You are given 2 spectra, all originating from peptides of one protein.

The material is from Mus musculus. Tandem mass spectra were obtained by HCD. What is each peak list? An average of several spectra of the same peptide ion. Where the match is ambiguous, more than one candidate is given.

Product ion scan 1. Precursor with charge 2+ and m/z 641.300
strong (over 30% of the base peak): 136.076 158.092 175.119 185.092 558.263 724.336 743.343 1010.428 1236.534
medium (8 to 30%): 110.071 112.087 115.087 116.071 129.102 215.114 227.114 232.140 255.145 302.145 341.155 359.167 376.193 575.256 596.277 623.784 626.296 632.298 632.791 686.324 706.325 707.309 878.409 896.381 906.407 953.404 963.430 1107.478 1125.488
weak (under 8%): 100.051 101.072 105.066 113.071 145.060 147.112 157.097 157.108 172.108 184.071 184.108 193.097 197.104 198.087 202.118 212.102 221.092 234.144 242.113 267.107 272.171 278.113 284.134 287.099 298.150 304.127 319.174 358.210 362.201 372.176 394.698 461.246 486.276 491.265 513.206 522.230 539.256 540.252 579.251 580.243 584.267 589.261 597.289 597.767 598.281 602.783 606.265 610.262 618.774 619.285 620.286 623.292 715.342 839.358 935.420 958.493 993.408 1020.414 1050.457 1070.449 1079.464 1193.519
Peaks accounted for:
imm(R-NH3)	112.087
y1-H2O	157.108
y1-NH3	158.092
y1	175.119
y2-NH3	215.114
y2	232.140
int(PGS)	242.113
int(DGN)	287.099
b5	540.252
b6-NH3	580.243
parent-H2O++	632.298
parent-NH3++	632.791
y8-H2O	724.336
b10	953.404
b11	1050.457
b12	1107.478
y12	1125.488
Top candidate: RDGNPGSDGPPGR, probability 98%

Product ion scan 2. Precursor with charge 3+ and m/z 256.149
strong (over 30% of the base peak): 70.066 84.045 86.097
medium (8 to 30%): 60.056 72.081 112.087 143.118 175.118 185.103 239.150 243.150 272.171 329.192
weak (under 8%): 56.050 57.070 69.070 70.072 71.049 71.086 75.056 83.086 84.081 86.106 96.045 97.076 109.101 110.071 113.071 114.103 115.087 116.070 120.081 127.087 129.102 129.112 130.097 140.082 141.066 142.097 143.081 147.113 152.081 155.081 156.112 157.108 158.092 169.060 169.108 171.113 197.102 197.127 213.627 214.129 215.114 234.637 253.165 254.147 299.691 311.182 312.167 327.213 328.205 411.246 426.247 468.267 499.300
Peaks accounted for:
imm(P)	70.066
a1	84.045
imm(L/I)	86.097
imm(R-NH3)	112.087
int(GP-CO)	127.087
imm(R)	129.112
a2	141.066
int(GI-CO)	143.118
int(GP)	155.081
y1-H2O	157.108
y1-NH3	158.092
b2	169.060
int(GI)	171.113
y1	175.118
int(RG)	214.129
y4-NH3++	234.637
y4++	243.150
a3	254.147
y2	272.171
y5++	299.691
y3-H2O	311.182
y3-NH3	312.167
int(GIR)	327.213
y6++	328.205
y3	329.192
y4-NH3	468.267
Top candidate: E[Glu->pyro-Glu]GIRGPR, probability 99%

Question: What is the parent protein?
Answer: Collagen alpha-2(I) chain (Col1a2, Q01149).

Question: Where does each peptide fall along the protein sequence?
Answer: EGIRGPR (822-828), RDGNPGSDGPPGR (932-944).

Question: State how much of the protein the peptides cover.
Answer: 1% of the sequence (20 out of 1372 residues).